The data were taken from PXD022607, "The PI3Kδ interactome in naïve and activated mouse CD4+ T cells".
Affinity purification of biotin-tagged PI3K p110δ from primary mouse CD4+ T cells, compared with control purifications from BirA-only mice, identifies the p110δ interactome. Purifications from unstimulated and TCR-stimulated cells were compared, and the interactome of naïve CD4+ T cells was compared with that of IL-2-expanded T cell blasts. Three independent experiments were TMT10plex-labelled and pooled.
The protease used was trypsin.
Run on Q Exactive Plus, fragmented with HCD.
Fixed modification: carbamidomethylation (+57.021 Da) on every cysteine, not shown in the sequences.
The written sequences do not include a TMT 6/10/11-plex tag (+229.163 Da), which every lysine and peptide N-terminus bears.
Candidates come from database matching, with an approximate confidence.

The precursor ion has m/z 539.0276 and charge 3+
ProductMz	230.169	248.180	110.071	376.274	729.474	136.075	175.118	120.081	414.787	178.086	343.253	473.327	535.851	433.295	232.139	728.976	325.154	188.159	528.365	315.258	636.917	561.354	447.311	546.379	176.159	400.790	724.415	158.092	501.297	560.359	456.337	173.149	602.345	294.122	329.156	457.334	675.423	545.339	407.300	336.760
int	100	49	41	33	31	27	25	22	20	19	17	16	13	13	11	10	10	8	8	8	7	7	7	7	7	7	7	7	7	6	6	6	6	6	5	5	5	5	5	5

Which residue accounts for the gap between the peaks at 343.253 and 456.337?
Measured gap 113.084 versus residue mass 113.084: a match to leucine or isoleucine (L/I).

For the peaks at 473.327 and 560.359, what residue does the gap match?
Measured gap 87.032 versus residue mass 87.032: a match to serine (S).

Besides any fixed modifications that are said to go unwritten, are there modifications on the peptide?
None.

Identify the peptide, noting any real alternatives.
ILKLESPK
Confidence: near certain, 99%
Not ruled out: none found

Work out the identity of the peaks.
intact tag (230.169), a1 (315.258), b1 (343.253), y1 (376.274), b3²⁺ (407.300), b2 (456.337), y2 (473.327), b5²⁺ (528.365), y3 (560.359), y7²⁺ (636.917)

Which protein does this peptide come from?
Lysine-specific demethylase 4C (Kdm4c, Q8VCD7), residues 503 to 510.

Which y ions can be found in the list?
y1, y2, y3 and y7.

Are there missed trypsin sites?
The missed-cleavage count is 1, with no cut after K3.

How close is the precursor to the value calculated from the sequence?
theoretical_mz=539.0302; error=-4.9 ppm.